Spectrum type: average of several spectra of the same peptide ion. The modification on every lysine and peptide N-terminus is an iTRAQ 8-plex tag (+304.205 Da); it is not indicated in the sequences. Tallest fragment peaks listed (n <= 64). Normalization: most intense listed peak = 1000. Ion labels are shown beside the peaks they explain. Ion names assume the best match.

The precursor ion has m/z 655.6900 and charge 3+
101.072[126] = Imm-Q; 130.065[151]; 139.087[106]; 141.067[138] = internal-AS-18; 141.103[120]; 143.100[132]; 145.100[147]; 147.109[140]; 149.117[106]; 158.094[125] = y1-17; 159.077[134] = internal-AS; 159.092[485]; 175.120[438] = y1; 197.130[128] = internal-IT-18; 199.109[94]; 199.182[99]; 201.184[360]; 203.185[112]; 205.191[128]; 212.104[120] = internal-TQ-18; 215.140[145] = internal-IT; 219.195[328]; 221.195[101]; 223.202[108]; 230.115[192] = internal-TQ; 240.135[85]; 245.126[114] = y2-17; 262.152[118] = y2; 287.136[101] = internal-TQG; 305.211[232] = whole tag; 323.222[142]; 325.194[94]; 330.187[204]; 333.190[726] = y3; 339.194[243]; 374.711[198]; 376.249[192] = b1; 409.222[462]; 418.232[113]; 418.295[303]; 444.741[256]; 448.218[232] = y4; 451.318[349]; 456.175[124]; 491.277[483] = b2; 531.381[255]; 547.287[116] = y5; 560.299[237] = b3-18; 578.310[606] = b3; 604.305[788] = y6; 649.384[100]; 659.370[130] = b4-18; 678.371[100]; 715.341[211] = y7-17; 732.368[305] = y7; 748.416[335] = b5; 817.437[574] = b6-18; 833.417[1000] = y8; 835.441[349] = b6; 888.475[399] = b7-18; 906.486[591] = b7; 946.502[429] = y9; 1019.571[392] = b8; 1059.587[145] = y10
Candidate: ADSVASALITQGVDASR
P(correct): 99%
Lower-ranked matches: none found
Modified residues: only the fixed ones
Formula: C75[13C]7H141N24[15N]O30
Theoretical neutral mass: 1964.0481 Da
Intensity explained: 64%
Backbone bonds with an ion: 15 of 16
Protein match: Probable lipoprotein YiaD (yiaD, P37665)
Location: 169-185
Organism: Escherichia coli

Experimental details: Species sampled: Escherichia coli. Precursor fragmentation: HCD.